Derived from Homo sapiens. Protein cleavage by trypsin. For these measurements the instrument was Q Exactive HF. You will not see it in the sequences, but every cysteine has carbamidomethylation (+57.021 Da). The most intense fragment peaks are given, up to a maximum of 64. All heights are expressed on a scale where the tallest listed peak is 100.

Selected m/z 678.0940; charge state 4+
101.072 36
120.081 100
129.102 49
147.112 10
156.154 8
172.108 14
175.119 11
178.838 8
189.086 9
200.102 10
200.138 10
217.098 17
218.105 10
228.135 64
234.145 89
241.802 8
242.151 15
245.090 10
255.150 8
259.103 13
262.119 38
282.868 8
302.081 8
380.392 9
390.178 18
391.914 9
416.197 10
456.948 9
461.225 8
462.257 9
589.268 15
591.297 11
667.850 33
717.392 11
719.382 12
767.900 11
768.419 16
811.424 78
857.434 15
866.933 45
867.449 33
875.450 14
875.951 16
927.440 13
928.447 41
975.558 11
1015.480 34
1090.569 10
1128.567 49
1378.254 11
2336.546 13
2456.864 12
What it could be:
1) FNQAQSGNIQSTVMLDKQKELDSK | very strong
Precursor mass error: +1.1 ppm
Explained intensity: 67%
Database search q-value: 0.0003
Protein match: Signal transducer and activator of transcription 1-alpha/beta (STAT1, P42224)
Organism: Homo sapiens
Peaks accounted for:
101.072 36 imm Q
120.081 100 imm F
129.102 49 y1-H2O
147.112 10 y1
156.154 8 ?
172.108 14 int. QA-CO
175.119 11 ?
178.838 8 ?
189.086 9 int. ST
200.102 10 int. QA
200.138 10 int. NI-CO
217.098 17 ?
218.105 10 ?
228.135 64 int. NI
234.145 89 y2
241.802 8 ?
242.151 15 int. IQ
245.090 10 b2-NH3
255.150 8 ?
259.103 13 int. SGN
262.119 38 b2
282.868 8 ?
302.081 8 ?
380.392 9 ?
390.178 18 b3
391.914 9 ?
416.197 10 ?
456.948 9 ?
461.225 8 ?
462.257 9 y4
589.268 15 b5
591.297 11 y5
667.850 33 y11++
717.392 11 y12++
719.382 12 y6
767.900 11 y13++
768.419 16 ?
811.424 78 y14++
857.434 15 ?
866.933 45 y15-NH3++
867.449 33 ?
875.450 14 y15++
875.951 16 y15++ iso1
927.440 13 ?
928.447 41 ?
975.558 11 y8
1015.480 34 ?
1090.569 10 y9
1128.567 49 ?
1378.254 11 ?
2336.546 13 ?
2456.864 12 ?